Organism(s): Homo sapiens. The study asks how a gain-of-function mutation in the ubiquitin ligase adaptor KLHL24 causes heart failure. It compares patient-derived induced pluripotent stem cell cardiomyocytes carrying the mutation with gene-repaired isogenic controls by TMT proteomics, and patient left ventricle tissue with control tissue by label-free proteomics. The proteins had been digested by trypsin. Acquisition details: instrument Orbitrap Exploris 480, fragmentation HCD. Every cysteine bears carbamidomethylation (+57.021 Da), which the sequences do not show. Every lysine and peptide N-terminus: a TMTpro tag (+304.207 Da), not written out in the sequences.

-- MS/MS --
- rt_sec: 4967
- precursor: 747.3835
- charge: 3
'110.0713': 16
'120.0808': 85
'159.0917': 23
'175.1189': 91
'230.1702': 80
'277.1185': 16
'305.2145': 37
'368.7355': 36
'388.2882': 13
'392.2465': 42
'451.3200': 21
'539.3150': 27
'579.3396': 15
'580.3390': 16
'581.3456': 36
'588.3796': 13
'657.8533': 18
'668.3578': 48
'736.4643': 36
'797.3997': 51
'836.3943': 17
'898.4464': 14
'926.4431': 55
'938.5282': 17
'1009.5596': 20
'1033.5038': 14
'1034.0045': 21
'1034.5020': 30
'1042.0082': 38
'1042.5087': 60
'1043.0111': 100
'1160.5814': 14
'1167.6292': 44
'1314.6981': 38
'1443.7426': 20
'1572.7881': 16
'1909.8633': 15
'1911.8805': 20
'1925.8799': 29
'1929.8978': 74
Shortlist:
- SFEEEFGTASDKER | 99%
Formula: C85[13C]14H152N20[15N]4O34
Monoisotopic mass: 2239.1254 Da
Explained intensity: 52%
Bonds covered: 10 of 13
Protein: Crooked neck-like protein 1 (CRNKL1, Q9BZJ0)
Neutral mass: 2239.129 Da
Order taken from the database: G7-T8, S10-D11, K12-E13
Peak identities: 120.0808 = imm F | 175.1189 = y1 | 277.1185 = internal FE | 305.2145 = cleaved tag | 368.7355 = y3(2+) | 392.2465 = b1 | 539.3150 = b2 | 657.8533 = y9(2+) | 668.3578 = b3 | 736.4643 = y3 | 797.3997 = b4 | 898.4464 = a5 | 926.4431 = b5 | 938.5282 = y5 | 1009.5596 = y6 | 1167.6292 = y8 | 1314.6981 = y9 | 1443.7426 = y10 | 1572.7881 = y11